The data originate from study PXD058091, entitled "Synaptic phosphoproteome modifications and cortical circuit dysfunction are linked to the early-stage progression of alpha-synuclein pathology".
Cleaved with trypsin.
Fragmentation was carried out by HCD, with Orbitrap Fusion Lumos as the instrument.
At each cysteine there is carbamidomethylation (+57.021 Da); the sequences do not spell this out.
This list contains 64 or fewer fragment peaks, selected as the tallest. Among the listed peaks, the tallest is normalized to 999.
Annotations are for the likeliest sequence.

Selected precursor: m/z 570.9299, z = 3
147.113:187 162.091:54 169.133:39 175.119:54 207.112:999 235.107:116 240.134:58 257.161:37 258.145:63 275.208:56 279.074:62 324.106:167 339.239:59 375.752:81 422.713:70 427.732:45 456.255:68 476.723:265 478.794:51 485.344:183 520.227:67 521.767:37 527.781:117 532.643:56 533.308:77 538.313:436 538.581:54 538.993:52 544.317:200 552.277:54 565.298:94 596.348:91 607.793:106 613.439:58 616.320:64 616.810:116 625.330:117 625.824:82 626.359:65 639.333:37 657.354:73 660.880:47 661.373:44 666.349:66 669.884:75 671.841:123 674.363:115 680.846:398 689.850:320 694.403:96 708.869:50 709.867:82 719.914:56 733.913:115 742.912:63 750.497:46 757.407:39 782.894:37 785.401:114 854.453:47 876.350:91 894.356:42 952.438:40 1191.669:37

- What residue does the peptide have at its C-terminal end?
  It is lysine (K).

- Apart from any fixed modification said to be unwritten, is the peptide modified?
  The answer is yes: phosphorylation on S4.

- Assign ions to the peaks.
  207.11 [a2], 689.85 [y12-98^2], 147.11 [y1], 485.34 [y4], 625.33 [y11-98^2], 235.11 [b2], 375.75 [y6^2], 533.31 [y9^2], 339.24 [int KPL], 613.44 [y5], 275.21 [y2], 750.50 [y6]

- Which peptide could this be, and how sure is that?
  SFES[+79.9663]DAEDHKPLKK [near certain, 99%]

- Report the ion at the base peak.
  For m/z 207.112, the assignment is a2: the first 2 residues (SF), charge 1+, minus CO.

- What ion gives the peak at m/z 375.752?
  m/z 375.752 is labelled y6^2, which refers to the last 6 residues (HKPLKK), charge 2+.